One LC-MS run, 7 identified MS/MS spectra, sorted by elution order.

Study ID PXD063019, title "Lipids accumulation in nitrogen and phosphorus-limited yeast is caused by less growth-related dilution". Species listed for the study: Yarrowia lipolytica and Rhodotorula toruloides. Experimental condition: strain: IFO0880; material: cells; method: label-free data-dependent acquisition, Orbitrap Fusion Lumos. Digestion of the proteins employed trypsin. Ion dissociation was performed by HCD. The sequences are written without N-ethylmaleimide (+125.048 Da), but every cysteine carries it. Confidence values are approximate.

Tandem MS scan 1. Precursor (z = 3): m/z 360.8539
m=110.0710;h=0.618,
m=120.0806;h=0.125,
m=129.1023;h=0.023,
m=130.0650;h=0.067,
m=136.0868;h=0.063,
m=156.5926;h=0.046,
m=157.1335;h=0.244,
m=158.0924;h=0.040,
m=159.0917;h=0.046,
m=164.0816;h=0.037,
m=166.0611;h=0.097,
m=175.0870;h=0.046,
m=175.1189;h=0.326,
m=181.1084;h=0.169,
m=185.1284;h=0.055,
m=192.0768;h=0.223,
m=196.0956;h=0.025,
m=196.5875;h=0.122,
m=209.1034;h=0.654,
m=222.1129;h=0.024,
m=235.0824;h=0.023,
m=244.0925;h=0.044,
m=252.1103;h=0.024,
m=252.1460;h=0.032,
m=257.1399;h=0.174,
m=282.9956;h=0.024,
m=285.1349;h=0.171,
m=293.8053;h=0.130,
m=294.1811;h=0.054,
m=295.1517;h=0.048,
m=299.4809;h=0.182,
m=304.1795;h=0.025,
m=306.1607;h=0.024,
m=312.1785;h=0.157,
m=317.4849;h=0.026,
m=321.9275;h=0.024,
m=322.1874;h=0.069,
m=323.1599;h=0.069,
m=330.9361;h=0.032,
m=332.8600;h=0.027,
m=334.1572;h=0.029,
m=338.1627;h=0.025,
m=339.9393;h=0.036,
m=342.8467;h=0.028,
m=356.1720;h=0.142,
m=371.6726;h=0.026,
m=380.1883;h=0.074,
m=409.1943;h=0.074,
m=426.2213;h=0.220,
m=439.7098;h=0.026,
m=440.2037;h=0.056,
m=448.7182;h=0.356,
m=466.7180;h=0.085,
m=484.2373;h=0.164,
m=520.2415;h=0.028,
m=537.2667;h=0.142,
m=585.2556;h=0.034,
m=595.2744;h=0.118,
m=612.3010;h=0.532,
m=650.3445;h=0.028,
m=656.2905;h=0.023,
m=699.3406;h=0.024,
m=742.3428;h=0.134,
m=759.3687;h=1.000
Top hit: IAHFWNHR
How sure: 0.99
Precursor mass error: -1.3 ppm; Backbone bonds with an ion: 7 of 7; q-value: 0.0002
Assigned peaks: 110.0710 imm H, 120.0806 imm F, 156.5926 y2++, 157.1335 a2, 158.0924 y1-NH3, 159.0917 imm W, 175.1189 y1, 181.1084 internal AH-CO, 185.1284 b2, 209.1034 internal AH, 252.1103 internal NH, 257.1399 internal HF-CO, 285.1349 internal HF, 295.1517 y2-NH3, 299.4809 y6+++, 304.1795 b3-H2O, 306.1607 internal FW-CO, 312.1785 y2, 322.1874 b3, 323.1599 y7+++, 334.1572 internal FW, 356.1720 internal AHF, 371.6726 y5-NH3++, 380.1883 y5++, 409.1943 y3-NH3, 426.2213 y3, 440.2037 y6-NH3++, 448.7182 y6++, 484.2373 y7++, 585.2556 internal HFWN, 595.2744 y4-NH3, 612.3010 y4, 742.3428 y5-NH3, 759.3687 y5

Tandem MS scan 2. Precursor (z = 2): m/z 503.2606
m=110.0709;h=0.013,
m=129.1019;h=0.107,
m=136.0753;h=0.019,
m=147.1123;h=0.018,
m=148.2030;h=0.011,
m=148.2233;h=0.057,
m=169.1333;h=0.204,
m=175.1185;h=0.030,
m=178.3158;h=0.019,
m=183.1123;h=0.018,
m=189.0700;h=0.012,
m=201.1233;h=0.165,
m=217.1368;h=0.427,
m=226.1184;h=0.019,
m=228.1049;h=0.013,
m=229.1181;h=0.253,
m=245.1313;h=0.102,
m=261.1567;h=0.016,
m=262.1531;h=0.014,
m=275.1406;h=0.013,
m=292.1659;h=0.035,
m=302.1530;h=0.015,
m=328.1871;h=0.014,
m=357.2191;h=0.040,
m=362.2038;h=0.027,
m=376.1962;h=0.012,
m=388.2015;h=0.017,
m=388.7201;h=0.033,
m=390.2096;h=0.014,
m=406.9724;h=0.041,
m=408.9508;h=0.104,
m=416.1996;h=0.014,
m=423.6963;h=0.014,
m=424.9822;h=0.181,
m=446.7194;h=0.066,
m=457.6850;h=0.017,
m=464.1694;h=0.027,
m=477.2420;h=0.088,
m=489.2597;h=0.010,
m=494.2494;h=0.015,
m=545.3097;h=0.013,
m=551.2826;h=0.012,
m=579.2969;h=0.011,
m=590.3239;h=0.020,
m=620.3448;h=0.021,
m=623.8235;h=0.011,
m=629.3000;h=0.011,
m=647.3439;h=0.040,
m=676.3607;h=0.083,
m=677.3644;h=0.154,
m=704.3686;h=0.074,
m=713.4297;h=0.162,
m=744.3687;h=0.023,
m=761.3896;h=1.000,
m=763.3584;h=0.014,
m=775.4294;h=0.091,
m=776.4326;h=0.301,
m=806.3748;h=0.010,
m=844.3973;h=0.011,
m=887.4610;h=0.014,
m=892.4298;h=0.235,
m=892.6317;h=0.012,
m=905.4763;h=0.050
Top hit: IMGGGLSQSR
How sure: 0.99
Precursor mass error: -0.7 ppm; Backbone bonds with an ion: 9 of 9; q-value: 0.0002
Assigned peaks: 175.1185 y1, 183.1123 internal LS-H2O, 189.0700 internal MG, 201.1233 internal LS, 217.1368 a2, 245.1313 b2, 262.1531 y2, 302.1530 b3, 388.2015 a5, 390.2096 y3, 416.1996 b5, 446.7194 y9++, 477.2420 y4, 494.2494 precursor-H2O++, 590.3239 y5, 647.3439 y6, 704.3686 y7, 744.3687 b8, 761.3896 y8, 892.4298 y9
Likely co-fragmented peptide: VEVGGSITNK [z=2] - 147.1123 y1, 229.1181 b2, 261.1567 y2, 328.1871 b3, 362.2038 y3, 676.3607 y7, 775.4294 y8

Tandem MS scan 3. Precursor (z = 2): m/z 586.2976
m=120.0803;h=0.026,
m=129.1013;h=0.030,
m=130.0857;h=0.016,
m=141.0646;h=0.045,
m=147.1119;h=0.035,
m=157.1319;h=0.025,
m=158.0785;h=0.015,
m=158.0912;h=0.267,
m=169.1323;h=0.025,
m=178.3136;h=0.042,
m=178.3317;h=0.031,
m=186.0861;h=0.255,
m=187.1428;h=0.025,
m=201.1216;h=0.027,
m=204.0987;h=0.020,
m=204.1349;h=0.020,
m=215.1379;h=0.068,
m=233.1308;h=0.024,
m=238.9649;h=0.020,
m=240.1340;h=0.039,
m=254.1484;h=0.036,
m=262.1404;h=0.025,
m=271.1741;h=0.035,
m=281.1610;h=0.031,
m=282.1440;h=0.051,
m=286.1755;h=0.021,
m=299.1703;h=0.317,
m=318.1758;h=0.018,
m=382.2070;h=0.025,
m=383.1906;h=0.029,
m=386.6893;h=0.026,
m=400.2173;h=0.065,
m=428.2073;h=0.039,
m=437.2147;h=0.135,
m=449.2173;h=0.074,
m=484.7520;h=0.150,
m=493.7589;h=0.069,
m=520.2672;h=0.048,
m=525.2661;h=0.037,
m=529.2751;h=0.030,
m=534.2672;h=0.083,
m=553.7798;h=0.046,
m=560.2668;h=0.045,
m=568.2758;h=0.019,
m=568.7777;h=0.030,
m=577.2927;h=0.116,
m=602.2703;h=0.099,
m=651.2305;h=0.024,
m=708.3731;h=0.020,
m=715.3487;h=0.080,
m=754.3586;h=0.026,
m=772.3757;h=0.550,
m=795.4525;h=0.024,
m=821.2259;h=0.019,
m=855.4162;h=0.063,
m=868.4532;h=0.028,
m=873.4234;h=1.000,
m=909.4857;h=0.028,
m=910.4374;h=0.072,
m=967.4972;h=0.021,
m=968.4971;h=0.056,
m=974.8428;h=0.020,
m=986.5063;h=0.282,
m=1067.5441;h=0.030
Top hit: NALTGLHM[Oxidation]GGGK
How sure: 0.98
Precursor mass error: -0.8 ppm; Backbone bonds with an ion: 9 of 11; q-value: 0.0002
Assigned peaks: 129.1013 y1-H2O, 130.0857 y1-NH3, 147.1119 y1, 158.0912 a2, 186.0861 b2, 187.1428 internal LT-CO, 204.1349 y2, 215.1379 internal LT, 271.1741 a3, 281.1610 b3-H2O, 282.1440 b3-NH3, 286.1755 internal ALT, 299.1703 b3, 318.1758 y4, 382.2070 b4-H2O, 383.1906 b4-NH3, 386.6893 y8++, 400.2173 b4, 428.2073 y9-H2O++, 437.2147 y9++, 484.7520 y10-H2O++, 493.7589 y10++, 520.2672 y11-H2O++, 529.2751 y11++, 577.2927 precursor-H2O++, 602.2703 y6, 708.3731 y8-CH4SO, 715.3487 y7, 772.3757 y8, 855.4162 y9-H2O, 873.4234 y9, 968.4971 y10-H2O, 986.5063 y10

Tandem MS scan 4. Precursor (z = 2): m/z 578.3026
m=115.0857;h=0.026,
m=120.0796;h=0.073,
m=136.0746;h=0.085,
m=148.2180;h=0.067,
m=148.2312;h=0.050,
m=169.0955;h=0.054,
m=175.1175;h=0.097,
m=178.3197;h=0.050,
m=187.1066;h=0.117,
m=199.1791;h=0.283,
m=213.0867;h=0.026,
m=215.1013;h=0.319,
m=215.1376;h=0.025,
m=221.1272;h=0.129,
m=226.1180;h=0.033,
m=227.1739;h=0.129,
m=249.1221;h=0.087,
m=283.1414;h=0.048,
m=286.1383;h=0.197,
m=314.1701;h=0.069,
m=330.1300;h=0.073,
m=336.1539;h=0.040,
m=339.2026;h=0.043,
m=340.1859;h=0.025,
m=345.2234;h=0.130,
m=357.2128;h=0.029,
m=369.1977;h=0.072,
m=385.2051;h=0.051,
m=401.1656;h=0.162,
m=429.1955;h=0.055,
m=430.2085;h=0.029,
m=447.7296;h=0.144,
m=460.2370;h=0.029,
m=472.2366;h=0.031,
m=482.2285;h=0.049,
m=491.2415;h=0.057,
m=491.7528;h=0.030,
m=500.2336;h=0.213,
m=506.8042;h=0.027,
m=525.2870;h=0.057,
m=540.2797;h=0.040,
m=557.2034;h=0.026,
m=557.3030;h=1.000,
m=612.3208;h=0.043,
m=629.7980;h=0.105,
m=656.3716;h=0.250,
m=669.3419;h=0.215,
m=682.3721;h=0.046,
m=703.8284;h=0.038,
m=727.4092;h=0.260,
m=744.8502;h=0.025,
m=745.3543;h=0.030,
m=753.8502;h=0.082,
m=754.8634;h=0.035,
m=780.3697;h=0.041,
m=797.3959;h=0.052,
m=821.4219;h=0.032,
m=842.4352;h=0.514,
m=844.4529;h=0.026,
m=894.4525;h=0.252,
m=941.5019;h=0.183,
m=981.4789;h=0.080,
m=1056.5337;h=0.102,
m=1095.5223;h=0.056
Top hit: VDVDAVPDVAR
How sure: 0.99
Precursor mass error: -2.2 ppm; Backbone bonds with an ion: 8 of 10; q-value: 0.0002
Assigned peaks: 175.1175 y1, 187.1066 a2, 213.0867 internal PD, 215.1013 b2, 286.1383 internal VDA, 314.1701 b3, 330.1300 internal DVD, 345.2234 y3, 385.2051 internal VDAV, 401.1656 internal DVDA, 429.1955 b4, 472.2366 a5, 482.2285 b5-H2O, 500.2336 b5, 540.2797 y5-NH3, 557.3030 y5, 656.3716 y6, 727.4092 y7, 842.4352 y8, 941.5019 y9, 981.4789 b10, 1056.5337 y10

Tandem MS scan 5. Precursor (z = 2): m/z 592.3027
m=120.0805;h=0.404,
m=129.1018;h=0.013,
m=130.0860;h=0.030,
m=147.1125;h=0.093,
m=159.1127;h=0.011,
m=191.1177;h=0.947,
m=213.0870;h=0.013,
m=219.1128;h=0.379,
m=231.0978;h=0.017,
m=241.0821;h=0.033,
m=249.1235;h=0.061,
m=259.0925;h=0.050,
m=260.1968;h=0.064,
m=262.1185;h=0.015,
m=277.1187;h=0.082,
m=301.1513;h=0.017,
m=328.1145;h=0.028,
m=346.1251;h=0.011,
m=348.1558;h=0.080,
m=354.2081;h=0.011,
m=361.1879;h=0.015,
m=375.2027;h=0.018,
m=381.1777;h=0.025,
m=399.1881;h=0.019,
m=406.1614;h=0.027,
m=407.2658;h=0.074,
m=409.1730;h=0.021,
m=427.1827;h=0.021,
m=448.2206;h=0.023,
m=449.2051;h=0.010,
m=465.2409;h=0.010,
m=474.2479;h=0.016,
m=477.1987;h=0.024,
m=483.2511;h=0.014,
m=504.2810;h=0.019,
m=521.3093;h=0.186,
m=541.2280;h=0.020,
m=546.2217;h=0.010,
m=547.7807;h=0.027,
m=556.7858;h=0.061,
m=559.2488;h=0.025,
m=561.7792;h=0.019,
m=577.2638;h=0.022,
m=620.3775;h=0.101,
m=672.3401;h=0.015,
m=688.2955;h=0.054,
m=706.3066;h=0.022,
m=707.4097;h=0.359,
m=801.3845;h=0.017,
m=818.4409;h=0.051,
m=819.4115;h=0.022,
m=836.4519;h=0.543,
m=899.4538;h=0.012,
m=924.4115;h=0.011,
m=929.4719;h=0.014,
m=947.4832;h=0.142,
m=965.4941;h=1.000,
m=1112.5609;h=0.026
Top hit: AFEESVNFIK
How sure: 0.99
Precursor mass error: -1.0 ppm; Backbone bonds with an ion: 9 of 9; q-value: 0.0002
Assigned peaks: 120.0805 imm F, 129.1018 y1-H2O, 130.0860 y1-NH3, 147.1125 y1, 191.1177 a2, 219.1128 b2, 231.0978 internal EE-CO, 241.0821 internal EE-H2O, 249.1235 internal FE-CO, 259.0925 internal EE, 260.1968 y2, 262.1185 internal NF, 277.1187 internal FE, 301.1513 internal SVN, 328.1145 internal EES-H2O, 346.1251 internal EES, 348.1558 b3, 354.2081 y6++, 361.1879 internal VNF, 375.2027 internal NFI, 406.1614 internal FEE, 407.2658 y3, 448.2206 internal SVNF, 449.2051 a4, 474.2479 y8-H2O++, 477.1987 b4, 483.2511 y8++, 504.2810 y4-NH3, 521.3093 y4, 546.2217 b5-H2O, 547.7807 y9-H2O++, 556.7858 y9++, 620.3775 y5, 707.4097 y6, 818.4409 y7-H2O, 836.4519 y7, 924.4115 b8, 947.4832 y8-H2O, 965.4941 y8, 1112.5609 y9

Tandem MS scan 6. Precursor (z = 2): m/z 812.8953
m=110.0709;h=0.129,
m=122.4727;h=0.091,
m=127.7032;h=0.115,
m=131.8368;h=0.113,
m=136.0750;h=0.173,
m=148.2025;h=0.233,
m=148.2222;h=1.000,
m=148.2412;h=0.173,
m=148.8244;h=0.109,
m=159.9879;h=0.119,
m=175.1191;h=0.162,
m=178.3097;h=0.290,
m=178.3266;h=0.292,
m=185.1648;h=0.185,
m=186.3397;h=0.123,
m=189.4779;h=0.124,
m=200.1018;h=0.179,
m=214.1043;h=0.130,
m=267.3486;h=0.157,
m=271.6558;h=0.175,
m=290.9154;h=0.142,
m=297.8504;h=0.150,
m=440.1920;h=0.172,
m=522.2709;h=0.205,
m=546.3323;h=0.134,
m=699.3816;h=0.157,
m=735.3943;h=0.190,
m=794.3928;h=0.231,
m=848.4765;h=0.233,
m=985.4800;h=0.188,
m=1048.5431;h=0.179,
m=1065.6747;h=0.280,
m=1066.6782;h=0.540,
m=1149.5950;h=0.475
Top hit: DTTSATEALQTMVTR
How sure: 0.90
Precursor mass error: -0.8 ppm; Backbone bonds with an ion: 5 of 14; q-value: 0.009
Assigned peaks: 175.1191 y1, 735.3943 y6, 848.4765 y7, 1048.5431 y9, 1149.5950 y10

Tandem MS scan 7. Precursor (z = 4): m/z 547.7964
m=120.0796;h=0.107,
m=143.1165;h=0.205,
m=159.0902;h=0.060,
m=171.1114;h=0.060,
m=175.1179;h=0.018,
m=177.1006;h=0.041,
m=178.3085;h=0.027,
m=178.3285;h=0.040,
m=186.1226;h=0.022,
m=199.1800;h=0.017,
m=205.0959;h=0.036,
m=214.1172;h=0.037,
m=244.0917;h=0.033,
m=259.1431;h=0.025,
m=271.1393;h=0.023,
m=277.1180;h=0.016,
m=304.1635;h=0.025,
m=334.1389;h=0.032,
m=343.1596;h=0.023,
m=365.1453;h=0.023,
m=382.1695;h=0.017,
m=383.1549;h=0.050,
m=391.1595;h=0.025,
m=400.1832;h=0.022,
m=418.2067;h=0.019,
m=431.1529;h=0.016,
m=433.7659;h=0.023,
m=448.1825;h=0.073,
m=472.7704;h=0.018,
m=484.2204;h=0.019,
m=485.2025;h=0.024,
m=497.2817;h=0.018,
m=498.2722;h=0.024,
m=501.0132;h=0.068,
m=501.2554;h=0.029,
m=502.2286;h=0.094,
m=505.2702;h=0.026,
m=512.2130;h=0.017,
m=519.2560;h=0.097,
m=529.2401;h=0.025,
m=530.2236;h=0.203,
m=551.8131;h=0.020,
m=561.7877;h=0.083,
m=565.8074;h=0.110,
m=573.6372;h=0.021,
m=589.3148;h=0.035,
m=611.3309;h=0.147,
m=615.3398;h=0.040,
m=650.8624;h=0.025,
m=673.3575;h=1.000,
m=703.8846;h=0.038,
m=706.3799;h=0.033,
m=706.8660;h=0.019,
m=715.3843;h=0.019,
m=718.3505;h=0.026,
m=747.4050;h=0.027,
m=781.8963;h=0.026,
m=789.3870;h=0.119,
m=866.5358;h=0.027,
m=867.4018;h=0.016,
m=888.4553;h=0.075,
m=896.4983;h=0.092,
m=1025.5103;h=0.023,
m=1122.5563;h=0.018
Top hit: AVWLRPETLPHVAEWVER
How sure: 0.99
Precursor mass error: -1.1 ppm; Backbone bonds with an ion: 13 of 17; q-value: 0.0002
Assigned peaks: 143.1165 a2, 159.0902 imm W, 171.1114 b2, 175.1179 y1, 304.1635 y2, 505.2702 y16++++, 561.7877 y9++, 573.6372 y14+++, 589.3148 y4, 611.3309 y15+++, 650.8624 b11++, 673.3575 y16+++, 706.3799 y17+++, 718.3505 y5, 781.8963 y13++, 789.3870 y6, 888.4553 y7, 1025.5103 y8, 1122.5563 y9